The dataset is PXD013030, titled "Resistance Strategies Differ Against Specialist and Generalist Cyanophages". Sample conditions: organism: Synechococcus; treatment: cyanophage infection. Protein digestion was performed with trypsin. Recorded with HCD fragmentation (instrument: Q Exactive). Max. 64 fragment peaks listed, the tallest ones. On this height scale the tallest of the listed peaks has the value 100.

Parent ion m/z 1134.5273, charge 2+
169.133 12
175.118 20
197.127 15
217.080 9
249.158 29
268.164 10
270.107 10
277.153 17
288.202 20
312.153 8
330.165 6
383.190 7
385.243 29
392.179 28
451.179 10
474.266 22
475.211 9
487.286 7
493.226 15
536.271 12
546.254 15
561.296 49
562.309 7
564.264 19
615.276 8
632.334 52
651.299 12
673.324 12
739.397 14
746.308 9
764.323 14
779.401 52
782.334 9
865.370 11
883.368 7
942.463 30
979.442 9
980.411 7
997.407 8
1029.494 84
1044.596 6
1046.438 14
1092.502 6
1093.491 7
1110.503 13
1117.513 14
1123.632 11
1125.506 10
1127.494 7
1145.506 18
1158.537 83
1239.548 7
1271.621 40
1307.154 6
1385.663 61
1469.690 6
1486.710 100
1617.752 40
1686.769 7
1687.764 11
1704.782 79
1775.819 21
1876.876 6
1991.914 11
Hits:
* YLDTASMTNLESYFASGELR [99%]
Modified residues: none
Formula: C99H150N24O35S
Calculated mass: 2267.0416 Da
Mass error: -0.7 ppm
Explained intensity: 79%
Bond coverage: 17 of 19
Measured neutral mass: 2267.040 Da
Peak identities: y13 1486.710 | y9 1029.494 | y10 1158.537 | y15 1704.782 | y12 1385.663 | y7 779.401 | y6 632.334 | y5 561.296 | y11 1271.621 | y14 1617.752 | y8 942.463 | a2 249.158 | b3 392.179 | y4 474.266 | y16 1775.819 | y1 175.118 | y2 288.202 | b5 564.264 | b2 277.153 | b5-H2O 546.254 | b4 493.226 | b7-H2O 764.323 | b10 1110.503 | b6 651.299 | a5 536.271 | y15-NH3 1687.764 | b8-H2O 865.370 | b7 782.334 | b4-H2O 475.211 | internal DT 217.080 | internal LDT-H2O 312.153 | b11 1239.548 | y15-H2O 1686.769 | b10-NH3 1093.491 | y13-NH3 1469.690 | y17 1876.876 | internal LDT 330.165 | b10-H2O 1092.502